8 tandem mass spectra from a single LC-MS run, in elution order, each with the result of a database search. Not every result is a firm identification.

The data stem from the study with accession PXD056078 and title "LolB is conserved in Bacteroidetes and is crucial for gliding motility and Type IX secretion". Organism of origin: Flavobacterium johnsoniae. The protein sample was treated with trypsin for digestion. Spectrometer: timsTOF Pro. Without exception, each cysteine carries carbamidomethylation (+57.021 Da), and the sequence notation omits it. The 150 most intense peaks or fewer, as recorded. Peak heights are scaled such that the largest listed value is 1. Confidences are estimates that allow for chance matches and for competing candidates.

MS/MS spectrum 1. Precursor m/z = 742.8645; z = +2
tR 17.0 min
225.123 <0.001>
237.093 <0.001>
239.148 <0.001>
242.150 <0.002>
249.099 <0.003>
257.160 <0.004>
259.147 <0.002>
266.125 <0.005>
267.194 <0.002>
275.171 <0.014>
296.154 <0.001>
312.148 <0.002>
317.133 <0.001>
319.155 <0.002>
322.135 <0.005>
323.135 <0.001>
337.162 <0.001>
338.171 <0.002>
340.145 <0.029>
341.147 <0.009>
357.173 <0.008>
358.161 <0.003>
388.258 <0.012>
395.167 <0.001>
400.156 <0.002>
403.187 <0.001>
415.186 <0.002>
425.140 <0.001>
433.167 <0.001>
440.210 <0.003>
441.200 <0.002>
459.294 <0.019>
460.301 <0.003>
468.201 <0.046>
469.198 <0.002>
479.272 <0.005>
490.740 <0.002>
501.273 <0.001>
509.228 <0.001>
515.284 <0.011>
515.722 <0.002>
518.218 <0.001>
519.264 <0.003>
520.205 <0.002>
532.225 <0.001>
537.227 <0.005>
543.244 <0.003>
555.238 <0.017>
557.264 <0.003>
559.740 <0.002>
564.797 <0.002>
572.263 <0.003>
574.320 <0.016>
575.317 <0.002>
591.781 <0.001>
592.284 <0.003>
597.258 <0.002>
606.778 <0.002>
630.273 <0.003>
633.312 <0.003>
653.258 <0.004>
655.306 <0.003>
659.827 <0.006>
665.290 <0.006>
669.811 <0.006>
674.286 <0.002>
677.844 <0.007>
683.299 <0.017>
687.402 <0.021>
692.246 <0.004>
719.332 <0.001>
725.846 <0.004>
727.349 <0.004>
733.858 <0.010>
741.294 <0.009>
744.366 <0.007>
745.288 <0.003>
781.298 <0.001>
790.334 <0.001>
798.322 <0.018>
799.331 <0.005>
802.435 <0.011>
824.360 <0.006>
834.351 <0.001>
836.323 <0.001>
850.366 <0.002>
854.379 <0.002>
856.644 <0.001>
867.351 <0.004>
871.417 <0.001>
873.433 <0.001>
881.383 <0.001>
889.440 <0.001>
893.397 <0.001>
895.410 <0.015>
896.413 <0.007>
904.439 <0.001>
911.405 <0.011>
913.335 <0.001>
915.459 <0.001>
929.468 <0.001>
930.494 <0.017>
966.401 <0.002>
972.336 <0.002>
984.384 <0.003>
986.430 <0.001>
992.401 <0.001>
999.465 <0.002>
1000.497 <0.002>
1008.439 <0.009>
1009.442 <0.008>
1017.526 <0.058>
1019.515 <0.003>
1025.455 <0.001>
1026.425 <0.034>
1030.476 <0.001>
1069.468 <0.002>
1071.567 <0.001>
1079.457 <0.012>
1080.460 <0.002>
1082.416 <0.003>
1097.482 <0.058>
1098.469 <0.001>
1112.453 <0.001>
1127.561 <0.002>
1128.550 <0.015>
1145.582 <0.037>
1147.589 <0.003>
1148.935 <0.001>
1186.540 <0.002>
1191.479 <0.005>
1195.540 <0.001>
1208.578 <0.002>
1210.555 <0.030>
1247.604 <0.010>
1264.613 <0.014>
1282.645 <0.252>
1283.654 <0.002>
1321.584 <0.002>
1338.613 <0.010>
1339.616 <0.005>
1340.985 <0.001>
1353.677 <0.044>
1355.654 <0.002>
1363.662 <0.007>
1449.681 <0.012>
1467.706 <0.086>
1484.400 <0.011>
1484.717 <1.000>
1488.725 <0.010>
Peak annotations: {"275.171": "y2 +QK", "388.258": "y3 +I", "459.294": "y4 +A", "574.320": "y5 +D", "687.402": "y6 +L", "802.435": "y7 +D", "930.494": "y8 +Q", "1017.526": "y9 +S", "1145.582": "y10 +Q", "1282.645": "y11 +H", "1353.677": "y12 +A", "340.145": "b3 +MAH", "468.201": "b4 +Q", "555.238": "b5 +S", "683.299": "b6 +Q", "798.322": "b7 +D", "911.405": "b8 +L", "1026.425": "b9 +D", "1097.482": "b10 +A", "1210.555": "b11 +I", "1338.613": "b12 +Q", "669.811": "b12++", "257.160": "y2-H2O", "1000.497": "y9-NH3", "1127.561": "y10-H2O", "1128.550": "y10-NH3", "633.312": "y11-NH3++", "322.135": "b3-H2O", "537.227": "b5-H2O", "665.290": "b6-H2O", "781.298": "b7-NH3", "893.397": "b8-H2O", "1079.457": "b10-H2O", "1321.584": "b12-NH3", "312.148": "a3", "440.210": "a4", "733.858": "prec-H2O++", "1484.717": "prec", "242.150": "internal IQ", "266.125": "internal HQ", "337.162": "internal AHQ", "415.186": "internal DLDA", "323.135": "b3-H2O M+1", "341.147": "b3 M+1", "460.301": "y4 M+1", "799.331": "b7 M+1", "1080.460": "b10-H2O M+1", "1283.654": "y11 M+1", "1339.616": "b12 M+1"}
Interpretation: MAHQSQDLDAIQK
Certainty: 0.99
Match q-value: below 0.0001; Residues whose order the peaks leave open: none

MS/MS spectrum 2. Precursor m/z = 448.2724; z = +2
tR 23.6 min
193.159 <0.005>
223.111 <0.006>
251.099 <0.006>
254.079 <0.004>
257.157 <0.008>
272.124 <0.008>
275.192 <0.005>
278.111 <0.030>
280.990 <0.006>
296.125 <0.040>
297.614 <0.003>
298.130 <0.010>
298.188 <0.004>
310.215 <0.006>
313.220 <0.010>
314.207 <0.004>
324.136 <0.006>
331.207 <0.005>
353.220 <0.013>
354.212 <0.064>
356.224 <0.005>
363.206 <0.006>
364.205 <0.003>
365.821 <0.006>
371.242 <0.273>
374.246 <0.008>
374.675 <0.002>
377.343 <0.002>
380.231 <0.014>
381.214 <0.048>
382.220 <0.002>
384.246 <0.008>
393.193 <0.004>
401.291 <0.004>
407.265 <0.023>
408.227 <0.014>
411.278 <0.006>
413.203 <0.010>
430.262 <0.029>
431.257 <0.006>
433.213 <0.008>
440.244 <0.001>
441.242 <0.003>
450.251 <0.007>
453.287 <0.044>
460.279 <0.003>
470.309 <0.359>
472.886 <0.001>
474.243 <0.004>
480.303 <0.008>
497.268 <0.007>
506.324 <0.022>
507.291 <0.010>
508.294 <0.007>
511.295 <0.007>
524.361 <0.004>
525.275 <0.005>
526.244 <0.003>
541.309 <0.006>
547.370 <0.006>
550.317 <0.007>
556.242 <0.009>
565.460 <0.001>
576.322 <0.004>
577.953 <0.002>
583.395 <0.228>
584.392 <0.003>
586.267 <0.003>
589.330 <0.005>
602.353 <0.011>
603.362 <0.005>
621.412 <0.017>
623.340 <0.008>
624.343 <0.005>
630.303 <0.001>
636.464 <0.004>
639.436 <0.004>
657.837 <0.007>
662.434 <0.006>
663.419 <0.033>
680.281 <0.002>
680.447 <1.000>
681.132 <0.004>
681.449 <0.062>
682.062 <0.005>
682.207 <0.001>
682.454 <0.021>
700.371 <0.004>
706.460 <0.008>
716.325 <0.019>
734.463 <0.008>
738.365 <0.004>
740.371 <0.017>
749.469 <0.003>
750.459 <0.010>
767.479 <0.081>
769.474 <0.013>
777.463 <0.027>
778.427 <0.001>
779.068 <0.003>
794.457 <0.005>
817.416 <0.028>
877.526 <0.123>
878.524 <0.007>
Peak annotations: {"371.242": "y3 +PVR", "470.309": "y4 +V", "583.395": "y5 +L", "680.447": "y6 +P", "767.479": "y7 +S", "384.246": "y7++", "354.212": "y3-NH3", "453.287": "y4-NH3", "663.419": "y6-NH3", "749.469": "y7-H2O", "750.459": "y7-NH3", "296.125": "b3-NH3", "408.227": "b4-H2O", "507.291": "b5-H2O", "310.215": "internal PLV", "407.265": "internal PLVP", "681.449": "y6 M+1", "682.454": "y6 M+2"}
Interpretation: QSPLVPVR
Certainty: 0.50
Competing matches: QSPIVPVR, probability 0.50

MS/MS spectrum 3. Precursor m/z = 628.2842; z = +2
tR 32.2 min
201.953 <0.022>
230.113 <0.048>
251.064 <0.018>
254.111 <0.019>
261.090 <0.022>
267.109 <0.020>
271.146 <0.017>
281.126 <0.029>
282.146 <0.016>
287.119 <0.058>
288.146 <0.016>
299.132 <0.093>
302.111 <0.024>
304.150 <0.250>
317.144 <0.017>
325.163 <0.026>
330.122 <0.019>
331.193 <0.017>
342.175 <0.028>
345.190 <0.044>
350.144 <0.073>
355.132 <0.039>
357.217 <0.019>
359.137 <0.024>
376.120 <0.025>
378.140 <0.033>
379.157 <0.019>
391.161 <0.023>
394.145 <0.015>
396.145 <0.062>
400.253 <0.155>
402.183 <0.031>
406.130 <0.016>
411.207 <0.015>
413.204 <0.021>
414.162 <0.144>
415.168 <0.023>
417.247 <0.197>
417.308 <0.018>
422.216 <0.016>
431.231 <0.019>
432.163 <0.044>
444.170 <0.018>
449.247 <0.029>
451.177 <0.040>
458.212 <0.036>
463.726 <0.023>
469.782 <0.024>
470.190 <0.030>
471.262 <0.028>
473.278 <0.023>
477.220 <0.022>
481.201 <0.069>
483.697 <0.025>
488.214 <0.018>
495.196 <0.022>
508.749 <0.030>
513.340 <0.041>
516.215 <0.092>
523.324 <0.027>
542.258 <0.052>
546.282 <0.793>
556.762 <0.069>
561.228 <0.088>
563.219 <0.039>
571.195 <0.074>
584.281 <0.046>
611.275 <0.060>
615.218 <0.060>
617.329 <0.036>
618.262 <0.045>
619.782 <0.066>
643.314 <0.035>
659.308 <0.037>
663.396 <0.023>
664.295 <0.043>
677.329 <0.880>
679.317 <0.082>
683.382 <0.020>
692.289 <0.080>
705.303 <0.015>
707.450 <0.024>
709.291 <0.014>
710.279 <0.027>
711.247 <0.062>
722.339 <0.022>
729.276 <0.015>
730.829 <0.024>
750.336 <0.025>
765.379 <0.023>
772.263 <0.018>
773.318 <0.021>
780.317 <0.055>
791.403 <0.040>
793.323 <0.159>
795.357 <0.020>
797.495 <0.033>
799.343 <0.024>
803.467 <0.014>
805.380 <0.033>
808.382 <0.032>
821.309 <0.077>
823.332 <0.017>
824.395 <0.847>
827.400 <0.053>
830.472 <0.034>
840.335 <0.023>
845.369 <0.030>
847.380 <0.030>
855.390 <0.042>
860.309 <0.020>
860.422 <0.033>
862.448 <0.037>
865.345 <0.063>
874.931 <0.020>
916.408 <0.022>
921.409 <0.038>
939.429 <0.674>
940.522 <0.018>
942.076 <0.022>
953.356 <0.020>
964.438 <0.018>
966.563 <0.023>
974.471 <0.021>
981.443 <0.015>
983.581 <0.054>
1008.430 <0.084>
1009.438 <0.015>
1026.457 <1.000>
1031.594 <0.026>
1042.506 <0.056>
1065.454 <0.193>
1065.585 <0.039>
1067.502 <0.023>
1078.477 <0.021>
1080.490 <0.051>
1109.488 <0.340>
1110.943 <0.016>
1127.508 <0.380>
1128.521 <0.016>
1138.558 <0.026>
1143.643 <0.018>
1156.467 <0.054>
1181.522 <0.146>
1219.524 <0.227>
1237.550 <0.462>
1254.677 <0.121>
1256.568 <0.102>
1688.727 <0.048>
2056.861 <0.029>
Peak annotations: {"417.247": "y3 +IER", "546.282": "y4 +E", "677.329": "y5 +M", "824.395": "y6 +F", "939.429": "y7 +D", "1026.457": "y8 +S", "1127.508": "y9 +T", "230.113": "b3 +GAT", "317.144": "b4 +S", "710.279": "b7 +DFM", "659.308": "y5-H2O", "921.409": "y7-H2O", "1008.430": "y8-H2O", "1109.488": "y9-H2O", "1181.522": "y10-NH3", "299.132": "b4-H2O", "414.162": "b5-H2O", "561.228": "b6-H2O", "821.309": "b8-H2O", "619.782": "prec-NH3++", "261.090": "internal ME", "394.145": "internal DFM", "415.168": "b5-H2O M+1", "1009.438": "y8-H2O M+1", "1128.521": "y9 M+1"}
Interpretation: GATSDFMEIER
Certainty: 0.99
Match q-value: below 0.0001; Residues whose order the peaks leave open: G1-A2, I9-R11

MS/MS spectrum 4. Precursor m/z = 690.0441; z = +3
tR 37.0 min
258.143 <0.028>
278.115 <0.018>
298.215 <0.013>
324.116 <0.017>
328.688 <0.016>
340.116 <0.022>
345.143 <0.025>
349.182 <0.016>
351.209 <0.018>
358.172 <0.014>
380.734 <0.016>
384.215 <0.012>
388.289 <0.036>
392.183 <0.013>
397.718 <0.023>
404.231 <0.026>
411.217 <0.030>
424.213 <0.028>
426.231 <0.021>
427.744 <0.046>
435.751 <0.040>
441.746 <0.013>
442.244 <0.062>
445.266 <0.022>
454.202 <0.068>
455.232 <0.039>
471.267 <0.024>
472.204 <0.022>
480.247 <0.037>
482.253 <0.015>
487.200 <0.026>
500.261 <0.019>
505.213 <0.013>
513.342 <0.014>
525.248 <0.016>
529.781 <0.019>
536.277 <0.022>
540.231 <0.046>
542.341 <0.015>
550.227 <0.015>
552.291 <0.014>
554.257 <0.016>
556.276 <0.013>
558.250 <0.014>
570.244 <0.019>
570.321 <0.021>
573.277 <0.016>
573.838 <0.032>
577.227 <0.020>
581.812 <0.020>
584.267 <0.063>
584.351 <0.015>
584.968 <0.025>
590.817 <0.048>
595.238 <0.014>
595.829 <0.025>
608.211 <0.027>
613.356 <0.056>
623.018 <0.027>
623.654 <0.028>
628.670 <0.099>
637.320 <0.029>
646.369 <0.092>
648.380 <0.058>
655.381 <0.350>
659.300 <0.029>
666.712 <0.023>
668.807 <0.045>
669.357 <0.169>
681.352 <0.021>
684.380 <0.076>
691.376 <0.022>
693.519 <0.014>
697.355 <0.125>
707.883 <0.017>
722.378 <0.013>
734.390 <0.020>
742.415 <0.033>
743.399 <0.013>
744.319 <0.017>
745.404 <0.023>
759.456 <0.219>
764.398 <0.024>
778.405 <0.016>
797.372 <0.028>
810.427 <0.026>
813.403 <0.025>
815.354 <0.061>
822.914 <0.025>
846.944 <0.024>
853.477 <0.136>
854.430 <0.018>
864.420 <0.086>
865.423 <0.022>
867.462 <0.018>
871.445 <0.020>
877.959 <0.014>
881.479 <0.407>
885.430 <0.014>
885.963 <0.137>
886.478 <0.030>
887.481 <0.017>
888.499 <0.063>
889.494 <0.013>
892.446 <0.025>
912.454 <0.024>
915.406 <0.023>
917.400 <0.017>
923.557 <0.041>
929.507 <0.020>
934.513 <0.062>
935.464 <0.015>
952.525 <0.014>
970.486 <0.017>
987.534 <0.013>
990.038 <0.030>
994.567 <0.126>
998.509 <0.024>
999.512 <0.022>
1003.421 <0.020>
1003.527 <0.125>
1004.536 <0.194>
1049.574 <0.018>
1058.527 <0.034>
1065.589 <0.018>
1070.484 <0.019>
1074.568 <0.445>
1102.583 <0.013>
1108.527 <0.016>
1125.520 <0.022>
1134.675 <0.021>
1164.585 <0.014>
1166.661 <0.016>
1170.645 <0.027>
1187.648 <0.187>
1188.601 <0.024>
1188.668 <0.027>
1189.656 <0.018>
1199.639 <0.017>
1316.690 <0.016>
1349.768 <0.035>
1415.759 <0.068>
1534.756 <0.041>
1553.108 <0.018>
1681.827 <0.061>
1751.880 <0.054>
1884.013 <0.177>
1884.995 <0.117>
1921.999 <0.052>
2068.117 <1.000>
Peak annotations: {"388.289": "y3 +KIK", "646.369": "y5 +EE", "759.456": "y6 +L", "888.499": "y7 +E", "1003.527": "y8 +D", "1074.568": "y9 +A", "1187.648": "y10 +L", "1316.690": "y11 +E", "764.398": "y13++ +NP", "885.963": "y15++ +KD", "1884.013": "y16 +I", "628.670": "y16+++", "298.215": "b3 +ALI", "655.381": "b6 +KDN", "881.479": "b8 +PE", "994.567": "b9 +L", "1065.589": "b10 +A", "590.817": "b11++ +D", "1921.999": "b17", "435.751": "y7-H2O++", "1170.645": "y10-NH3", "813.403": "y14-NH3++", "990.038": "y17-H2O++", "581.812": "b11-H2O++", "1534.756": "b14-NH3", "853.477": "a8", "684.380": "prec-NH3+++", "2068.117": "prec", "258.143": "internal EK", "358.172": "internal KDN", "487.200": "internal DELE"}
Interpretation: ALIKDNPELADELEEKIK
Certainty: 0.99
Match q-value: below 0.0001; Residues whose order the peaks leave open: A1-L2, K4-D5, K16-I17

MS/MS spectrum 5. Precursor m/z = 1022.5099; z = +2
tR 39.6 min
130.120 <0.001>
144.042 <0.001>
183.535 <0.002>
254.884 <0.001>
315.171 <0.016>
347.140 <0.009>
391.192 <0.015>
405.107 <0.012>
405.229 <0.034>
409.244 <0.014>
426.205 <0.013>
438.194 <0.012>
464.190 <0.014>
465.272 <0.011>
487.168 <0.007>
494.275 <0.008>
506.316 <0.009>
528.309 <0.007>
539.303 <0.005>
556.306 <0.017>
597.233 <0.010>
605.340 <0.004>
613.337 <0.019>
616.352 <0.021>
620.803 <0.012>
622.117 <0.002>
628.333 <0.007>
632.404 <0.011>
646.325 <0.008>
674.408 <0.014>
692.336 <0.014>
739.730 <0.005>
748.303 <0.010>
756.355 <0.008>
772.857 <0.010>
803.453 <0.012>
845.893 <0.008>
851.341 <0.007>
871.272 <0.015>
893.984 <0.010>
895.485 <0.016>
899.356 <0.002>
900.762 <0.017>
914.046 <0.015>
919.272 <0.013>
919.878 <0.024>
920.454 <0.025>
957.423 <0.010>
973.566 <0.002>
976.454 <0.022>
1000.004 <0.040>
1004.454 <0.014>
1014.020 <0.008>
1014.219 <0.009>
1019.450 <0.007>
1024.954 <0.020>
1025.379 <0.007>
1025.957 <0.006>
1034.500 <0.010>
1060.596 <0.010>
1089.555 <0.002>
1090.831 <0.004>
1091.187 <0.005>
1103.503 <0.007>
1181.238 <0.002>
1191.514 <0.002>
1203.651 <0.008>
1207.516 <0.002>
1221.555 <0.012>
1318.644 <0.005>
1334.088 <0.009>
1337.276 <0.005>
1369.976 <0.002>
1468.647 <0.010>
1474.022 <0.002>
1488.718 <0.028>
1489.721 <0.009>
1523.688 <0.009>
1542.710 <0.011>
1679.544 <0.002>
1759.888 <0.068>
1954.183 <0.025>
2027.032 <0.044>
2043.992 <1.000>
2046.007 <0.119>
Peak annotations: {"405.229": "y3 +VMR", "674.408": "y6 +GIV", "803.453": "y7 +E", "973.566": "y9 +AV", "1488.718": "y14", "1759.888": "y17 +TGI", "556.306": "b6", "613.337": "b7 +G", "426.205": "b5-NH3", "1523.688": "b16-NH3", "1014.020": "prec-NH3++", "1489.721": "y14 M+1"}
Interpretation: VGQTGIGNNDDAVEGIVVMR
Certainty: 0.90
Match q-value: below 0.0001; Residues whose order the peaks leave open: V1-Q3, T4-I6, N8-D11, A12-V13, G15-V17, V18-R20

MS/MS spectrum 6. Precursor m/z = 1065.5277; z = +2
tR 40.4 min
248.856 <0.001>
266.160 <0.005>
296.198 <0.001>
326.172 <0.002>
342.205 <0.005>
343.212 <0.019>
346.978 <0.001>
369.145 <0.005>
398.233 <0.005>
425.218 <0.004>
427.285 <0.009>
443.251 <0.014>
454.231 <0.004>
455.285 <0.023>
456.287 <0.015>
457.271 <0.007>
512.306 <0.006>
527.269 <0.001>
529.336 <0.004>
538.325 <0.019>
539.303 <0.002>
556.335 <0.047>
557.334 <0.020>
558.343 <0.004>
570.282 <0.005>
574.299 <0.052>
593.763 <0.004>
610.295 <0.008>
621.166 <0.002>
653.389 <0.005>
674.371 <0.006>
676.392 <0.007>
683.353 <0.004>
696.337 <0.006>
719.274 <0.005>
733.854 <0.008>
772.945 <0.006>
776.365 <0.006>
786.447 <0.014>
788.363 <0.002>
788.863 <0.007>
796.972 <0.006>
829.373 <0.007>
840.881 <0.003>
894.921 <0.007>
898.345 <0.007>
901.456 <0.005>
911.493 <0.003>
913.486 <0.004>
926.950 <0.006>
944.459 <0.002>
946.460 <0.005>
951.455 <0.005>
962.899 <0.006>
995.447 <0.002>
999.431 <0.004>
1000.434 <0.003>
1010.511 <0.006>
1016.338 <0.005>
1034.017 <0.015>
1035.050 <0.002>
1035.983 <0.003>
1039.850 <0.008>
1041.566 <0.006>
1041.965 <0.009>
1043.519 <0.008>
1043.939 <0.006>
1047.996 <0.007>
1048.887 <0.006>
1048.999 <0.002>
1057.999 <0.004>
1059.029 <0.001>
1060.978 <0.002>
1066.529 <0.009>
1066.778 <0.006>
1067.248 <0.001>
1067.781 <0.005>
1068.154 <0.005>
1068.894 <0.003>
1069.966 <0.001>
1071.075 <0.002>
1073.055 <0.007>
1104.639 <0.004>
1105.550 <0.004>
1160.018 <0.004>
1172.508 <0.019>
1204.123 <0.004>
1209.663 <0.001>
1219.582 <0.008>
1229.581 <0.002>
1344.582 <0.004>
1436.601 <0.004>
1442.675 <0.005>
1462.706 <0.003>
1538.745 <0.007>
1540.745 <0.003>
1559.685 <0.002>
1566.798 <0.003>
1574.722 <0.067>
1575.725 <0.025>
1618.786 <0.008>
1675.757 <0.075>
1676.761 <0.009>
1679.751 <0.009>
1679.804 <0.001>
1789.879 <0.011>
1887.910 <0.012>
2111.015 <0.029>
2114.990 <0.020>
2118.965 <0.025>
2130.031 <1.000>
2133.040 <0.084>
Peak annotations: {"574.299": "y5", "786.447": "y7 +IV", "1219.582": "y11", "610.295": "y11++", "1574.722": "y14 +PEE", "1675.757": "y15 +T", "894.921": "y16++ +I", "1887.910": "y17 +V", "944.459": "y17++", "342.205": "b3 +IEV", "455.285": "b4 +I", "556.335": "b5 +T", "653.389": "b6 +P", "1229.581": "b11", "829.373": "y15-H2O++", "538.325": "b5-H2O", "1538.745": "b14-H2O", "2130.031": "prec", "443.251": "internal EVIT", "557.334": "b5 M+1", "1575.725": "y14 M+1", "1676.761": "y15 M+1"}
Interpretation: IEVITPEENM(ox)GDIVGDLNR
Certainty: 0.90
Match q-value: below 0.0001; Residues whose order the peaks leave open: I1-E2, N9-G11, I13-V14, G15-R19

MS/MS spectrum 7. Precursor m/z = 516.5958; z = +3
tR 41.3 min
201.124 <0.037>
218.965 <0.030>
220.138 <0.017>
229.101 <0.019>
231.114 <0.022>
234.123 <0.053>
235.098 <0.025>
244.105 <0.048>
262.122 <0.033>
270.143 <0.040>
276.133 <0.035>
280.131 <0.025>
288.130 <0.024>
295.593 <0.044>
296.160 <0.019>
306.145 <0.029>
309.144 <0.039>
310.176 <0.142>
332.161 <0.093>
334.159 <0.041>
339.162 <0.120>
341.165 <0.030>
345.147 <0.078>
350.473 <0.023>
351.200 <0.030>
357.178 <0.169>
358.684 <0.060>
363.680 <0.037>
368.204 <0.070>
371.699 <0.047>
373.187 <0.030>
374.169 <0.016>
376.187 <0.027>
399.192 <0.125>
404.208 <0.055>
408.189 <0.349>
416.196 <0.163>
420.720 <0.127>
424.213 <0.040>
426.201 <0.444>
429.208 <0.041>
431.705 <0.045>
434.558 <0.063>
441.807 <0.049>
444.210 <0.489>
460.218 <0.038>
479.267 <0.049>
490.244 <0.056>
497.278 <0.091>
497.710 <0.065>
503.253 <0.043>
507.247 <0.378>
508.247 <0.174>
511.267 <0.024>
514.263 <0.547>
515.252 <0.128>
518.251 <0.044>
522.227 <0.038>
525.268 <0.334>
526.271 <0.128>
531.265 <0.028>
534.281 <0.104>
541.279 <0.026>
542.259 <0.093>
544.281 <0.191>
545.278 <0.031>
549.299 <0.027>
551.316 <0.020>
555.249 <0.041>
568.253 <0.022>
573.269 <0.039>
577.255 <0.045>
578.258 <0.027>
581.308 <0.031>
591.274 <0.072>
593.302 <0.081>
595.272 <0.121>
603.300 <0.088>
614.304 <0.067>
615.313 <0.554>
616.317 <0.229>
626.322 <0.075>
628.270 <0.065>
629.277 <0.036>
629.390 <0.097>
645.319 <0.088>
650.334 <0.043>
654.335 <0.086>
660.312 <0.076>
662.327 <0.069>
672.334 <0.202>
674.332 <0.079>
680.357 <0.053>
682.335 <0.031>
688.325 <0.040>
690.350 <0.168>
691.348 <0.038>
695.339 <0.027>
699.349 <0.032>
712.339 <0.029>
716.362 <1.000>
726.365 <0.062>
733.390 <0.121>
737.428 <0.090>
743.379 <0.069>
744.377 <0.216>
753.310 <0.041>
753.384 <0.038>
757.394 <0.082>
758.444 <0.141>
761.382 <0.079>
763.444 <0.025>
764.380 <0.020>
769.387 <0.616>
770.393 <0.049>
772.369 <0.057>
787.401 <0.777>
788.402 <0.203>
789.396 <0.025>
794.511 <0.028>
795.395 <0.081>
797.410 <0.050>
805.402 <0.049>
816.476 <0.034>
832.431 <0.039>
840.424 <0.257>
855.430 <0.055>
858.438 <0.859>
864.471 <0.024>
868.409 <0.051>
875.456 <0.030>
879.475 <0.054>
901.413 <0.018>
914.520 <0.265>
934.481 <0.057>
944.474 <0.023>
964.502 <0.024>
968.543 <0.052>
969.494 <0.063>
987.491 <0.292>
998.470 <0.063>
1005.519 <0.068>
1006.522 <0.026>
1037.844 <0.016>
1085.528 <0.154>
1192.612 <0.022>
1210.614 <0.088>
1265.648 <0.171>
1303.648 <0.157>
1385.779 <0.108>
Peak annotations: {"310.176": "y2 +YK", "514.263": "y4 +FG", "615.313": "y5 +T", "716.362": "y6 +T", "358.684": "y6++", "787.401": "y7 +A", "858.438": "y8 +A", "1005.519": "y9 +F", "503.253": "y9++", "357.178": "b3 +EVQ", "444.210": "b4 +S", "690.350": "b6 +VF", "761.382": "b7 +A", "832.431": "b8 +A", "769.387": "y7-H2O", "840.424": "y8-H2O", "420.720": "y8-H2O++", "987.491": "y9-H2O", "544.281": "y10-NH3++", "339.162": "b3-H2O", "426.201": "b4-H2O", "525.268": "b5-H2O", "672.334": "b6-H2O", "743.379": "b7-H2O", "201.124": "a2", "733.390": "a7", "306.145": "internal TFG", "526.271": "b5-H2O M+1", "616.317": "y5 M+1", "691.348": "b6 M+1", "770.393": "y7-H2O M+1", "788.402": "y7 M+1", "1006.522": "y9 M+1"}
Interpretation: EVQSVFAATTFGYK
Certainty: 0.99
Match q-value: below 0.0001; Residues whose order the peaks leave open: E1-Q3, F11-G12, Y13-K14

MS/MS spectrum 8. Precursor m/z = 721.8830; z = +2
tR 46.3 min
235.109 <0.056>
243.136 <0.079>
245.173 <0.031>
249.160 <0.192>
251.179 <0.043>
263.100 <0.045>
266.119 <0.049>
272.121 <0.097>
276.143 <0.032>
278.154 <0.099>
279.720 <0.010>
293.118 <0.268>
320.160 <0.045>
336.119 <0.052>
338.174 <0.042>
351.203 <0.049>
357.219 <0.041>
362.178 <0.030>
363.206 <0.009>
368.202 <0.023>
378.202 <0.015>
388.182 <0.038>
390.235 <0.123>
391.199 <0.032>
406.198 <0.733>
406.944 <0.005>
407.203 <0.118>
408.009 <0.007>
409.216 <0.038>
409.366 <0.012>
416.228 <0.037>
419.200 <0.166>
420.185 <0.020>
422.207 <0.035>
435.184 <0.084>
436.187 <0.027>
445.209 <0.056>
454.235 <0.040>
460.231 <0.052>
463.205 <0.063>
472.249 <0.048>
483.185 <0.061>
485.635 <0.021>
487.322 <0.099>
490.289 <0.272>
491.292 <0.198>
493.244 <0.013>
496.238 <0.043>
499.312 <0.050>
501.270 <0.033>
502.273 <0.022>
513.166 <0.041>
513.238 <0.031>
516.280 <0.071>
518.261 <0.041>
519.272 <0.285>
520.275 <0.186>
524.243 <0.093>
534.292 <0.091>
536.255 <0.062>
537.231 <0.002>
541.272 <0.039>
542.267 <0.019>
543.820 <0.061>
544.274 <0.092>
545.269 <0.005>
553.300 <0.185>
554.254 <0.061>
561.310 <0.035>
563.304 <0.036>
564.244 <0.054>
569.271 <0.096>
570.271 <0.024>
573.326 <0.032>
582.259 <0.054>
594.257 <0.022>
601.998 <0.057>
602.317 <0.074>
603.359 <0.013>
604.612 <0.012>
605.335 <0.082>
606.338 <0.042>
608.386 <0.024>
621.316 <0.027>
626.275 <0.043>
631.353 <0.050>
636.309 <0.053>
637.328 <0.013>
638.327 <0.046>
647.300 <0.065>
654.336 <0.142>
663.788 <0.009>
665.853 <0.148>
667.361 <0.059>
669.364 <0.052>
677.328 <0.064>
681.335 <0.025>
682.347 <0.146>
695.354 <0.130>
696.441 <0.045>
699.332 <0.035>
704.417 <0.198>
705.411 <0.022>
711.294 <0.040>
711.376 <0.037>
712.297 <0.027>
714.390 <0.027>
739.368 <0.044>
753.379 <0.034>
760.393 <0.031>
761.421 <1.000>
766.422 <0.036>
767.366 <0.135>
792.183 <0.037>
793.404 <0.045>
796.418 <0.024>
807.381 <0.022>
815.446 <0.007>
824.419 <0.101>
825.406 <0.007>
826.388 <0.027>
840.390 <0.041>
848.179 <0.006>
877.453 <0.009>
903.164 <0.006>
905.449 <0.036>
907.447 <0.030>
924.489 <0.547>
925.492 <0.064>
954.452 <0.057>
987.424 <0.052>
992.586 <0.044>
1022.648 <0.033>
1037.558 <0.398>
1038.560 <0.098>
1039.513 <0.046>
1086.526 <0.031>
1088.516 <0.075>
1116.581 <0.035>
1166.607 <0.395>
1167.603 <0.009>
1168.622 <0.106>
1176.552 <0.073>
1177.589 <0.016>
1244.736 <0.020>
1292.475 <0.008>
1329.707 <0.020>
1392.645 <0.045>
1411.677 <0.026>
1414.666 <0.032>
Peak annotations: {"605.335": "y5", "761.421": "y7 +GV", "924.489": "y8 +Y", "1037.558": "y9 +L", "1166.607": "y10 +E", "406.198": "b3 +IYE", "519.272": "b4 +L", "682.347": "b5 +Y", "739.368": "b6 +G", "907.447": "y8-NH3", "454.235": "y8-NH3++", "388.182": "b3-H2O", "501.270": "b4-H2O", "249.160": "a2", "378.202": "a3", "711.376": "a6", "243.136": "internal EL", "320.160": "internal YGV", "407.203": "b3 M+1", "502.273": "b4-H2O M+1", "520.275": "b4 M+1", "606.338": "y5 M+1", "925.492": "y8 M+1", "1038.560": "y9 M+1", "1167.603": "y10 M+1"}
Interpretation: IYELYGVDFVPK
Certainty: 0.99
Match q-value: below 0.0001; Residues whose order the peaks leave open: I1-Y2, D8-K12